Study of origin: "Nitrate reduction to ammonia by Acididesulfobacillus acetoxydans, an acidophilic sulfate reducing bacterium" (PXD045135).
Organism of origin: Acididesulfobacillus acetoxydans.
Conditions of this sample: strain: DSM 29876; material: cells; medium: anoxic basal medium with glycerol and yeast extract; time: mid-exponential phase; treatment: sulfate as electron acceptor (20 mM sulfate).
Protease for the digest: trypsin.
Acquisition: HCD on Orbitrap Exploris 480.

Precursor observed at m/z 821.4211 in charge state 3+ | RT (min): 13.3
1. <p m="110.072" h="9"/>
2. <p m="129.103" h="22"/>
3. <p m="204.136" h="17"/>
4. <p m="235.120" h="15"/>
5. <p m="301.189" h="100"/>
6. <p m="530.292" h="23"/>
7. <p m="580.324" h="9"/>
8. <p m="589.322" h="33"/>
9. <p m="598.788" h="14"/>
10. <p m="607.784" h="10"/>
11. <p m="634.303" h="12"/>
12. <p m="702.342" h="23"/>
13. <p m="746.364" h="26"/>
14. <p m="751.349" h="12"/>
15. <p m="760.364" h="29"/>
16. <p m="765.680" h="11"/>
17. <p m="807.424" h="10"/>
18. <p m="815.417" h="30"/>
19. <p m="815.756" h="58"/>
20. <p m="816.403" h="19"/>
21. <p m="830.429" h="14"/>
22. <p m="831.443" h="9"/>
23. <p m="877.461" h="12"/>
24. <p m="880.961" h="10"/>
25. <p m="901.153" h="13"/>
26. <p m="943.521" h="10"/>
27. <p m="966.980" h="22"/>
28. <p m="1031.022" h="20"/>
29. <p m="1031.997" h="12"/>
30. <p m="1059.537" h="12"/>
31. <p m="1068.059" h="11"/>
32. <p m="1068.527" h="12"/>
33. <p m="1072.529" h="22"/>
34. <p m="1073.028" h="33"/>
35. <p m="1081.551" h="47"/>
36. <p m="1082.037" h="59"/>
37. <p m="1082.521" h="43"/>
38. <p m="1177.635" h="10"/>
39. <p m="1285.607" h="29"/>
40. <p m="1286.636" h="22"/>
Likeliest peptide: AAGYRPHTSWSAPHIKGN(+0.98)GATPGK, probability 0.90
Calculated mass: 2461.2251 Da
Bond coverage: 9 of 23
Protein match: NarG-like domain protein (DEACI_2850, A0A8S0XYH1)
Taxon: Acididesulfobacillus acetoxydans
Precursor neutral mass: 2461.241 Da
Ions assigned:
* 204.136 = y2
* 301.189 = y3
* 530.292 = y6
* 702.342 = y8
* 830.429 = y9
* 943.521 = y10
* 1177.635 = y12
* 589.322 = y12²⁺
* 607.784 = b11²⁺
* 1285.607 = b12
* 760.364 = b14²⁺
* 880.961 = b16²⁺
* 966.980 = b18²⁺
* 1031.022 = b20²⁺
* 1081.551 = b21²⁺
* 129.103 = y1-H2O
* 580.324 = y12-H2O²⁺
* 598.788 = b11-H2O²⁺
* 634.303 = b12-H2O²⁺
* 751.349 = b14-H2O²⁺
* 1072.529 = b21-H2O²⁺
* 1073.028 = b21-NH3²⁺
* 815.417 = parent-H2O³⁺
* 815.756 = parent-NH3³⁺
* 235.120 = int(PH)
* 110.072 = imm. H